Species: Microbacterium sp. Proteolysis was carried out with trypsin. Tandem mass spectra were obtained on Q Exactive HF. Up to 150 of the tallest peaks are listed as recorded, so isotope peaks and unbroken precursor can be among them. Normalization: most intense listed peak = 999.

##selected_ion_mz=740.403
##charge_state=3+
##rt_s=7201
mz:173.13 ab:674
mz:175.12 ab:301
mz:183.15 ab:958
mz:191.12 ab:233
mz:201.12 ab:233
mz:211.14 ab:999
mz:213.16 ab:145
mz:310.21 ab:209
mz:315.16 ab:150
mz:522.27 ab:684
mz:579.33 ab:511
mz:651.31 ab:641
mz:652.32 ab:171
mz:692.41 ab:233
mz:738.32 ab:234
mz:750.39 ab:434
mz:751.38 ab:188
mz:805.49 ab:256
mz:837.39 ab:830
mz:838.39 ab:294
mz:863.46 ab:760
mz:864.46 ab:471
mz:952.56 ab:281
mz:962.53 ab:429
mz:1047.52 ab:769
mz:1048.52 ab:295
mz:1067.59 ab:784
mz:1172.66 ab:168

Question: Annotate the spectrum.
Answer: internal PI = 211.14; internal PI-CO = 183.15; b7 = 837.39; b9 = 1047.52; y7 = 863.46; y4 = 522.27; y5 = 651.31; y7 isotope = 864.46; y6 = 750.39; y8 = 962.53; y1 = 175.12; b9 isotope = 1048.52; b7 isotope = 838.39; b6 = 738.32; internal LVP = 310.21; y6 isotope = 751.38; y5 isotope = 652.32; y10 = 1172.66; internal LV = 213.16

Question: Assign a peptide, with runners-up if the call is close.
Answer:
- DWADHLVPIPLVIVESPYR, near certain
Further peaks fit a co-eluting peptide: SLNVDFLLGYLAR (2+, m/z 740.91): b2 = 201.12; b3 = 315.16; y5 = 579.33; y6 = 692.41; y7 = 805.49; y8 = 952.56; y9 = 1067.59